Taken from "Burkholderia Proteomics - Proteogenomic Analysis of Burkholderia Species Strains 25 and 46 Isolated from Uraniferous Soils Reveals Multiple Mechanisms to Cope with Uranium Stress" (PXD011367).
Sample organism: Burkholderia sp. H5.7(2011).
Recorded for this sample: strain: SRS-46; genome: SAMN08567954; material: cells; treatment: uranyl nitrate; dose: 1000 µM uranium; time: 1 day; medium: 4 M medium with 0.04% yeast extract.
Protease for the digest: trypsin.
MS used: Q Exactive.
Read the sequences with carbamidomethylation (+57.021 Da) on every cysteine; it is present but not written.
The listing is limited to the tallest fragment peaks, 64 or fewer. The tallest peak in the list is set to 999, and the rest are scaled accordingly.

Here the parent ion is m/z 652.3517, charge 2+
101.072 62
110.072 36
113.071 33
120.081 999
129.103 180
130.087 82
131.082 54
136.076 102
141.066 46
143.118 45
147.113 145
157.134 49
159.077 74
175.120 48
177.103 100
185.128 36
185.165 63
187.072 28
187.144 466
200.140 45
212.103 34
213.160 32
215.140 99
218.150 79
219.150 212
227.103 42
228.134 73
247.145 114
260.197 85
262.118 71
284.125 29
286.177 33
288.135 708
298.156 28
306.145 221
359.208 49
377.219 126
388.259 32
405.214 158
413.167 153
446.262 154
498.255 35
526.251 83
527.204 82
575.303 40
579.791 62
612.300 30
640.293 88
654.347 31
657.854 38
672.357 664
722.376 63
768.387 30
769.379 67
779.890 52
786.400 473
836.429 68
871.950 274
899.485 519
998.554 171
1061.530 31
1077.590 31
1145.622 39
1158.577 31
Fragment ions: 147.113: y1, 260.197: y2, 446.262: y4, 575.303: y5, 672.357: y6, 786.400: y7, 899.485: y8, 998.554: y9, 1145.622: y10, 159.077: b2, 306.145: b3, 405.214: b4, 129.103: y1-H2O, 130.087: y1-NH3, 654.347: y6-H2O, 768.387: y7-H2O, 769.379: y7-NH3, 141.066: b2-H2O, 288.135: b3-H2O, 131.082: a2, 377.219: a4, 185.165: internal-VI-CO, 187.072: internal-EG, 200.140: internal-IN-CO, 212.103: internal-NP, 213.160: internal-VI, 219.150: internal-FV-CO, 227.103: internal-PE, 228.134: internal-IN, 247.145: internal-FV, 284.125: internal-PEG, 413.167: internal-PEGE, 526.251: internal-PEGEI, 120.081: F immonium
Match: GTFVINPEGEIK
Confidence: secure, 99%
Close rivals: -
Error: +5.3 ppm
Share of listed intensity explained: 73%
Cleavages seen: 9 of 11
Neutral mass: 1302.689 Da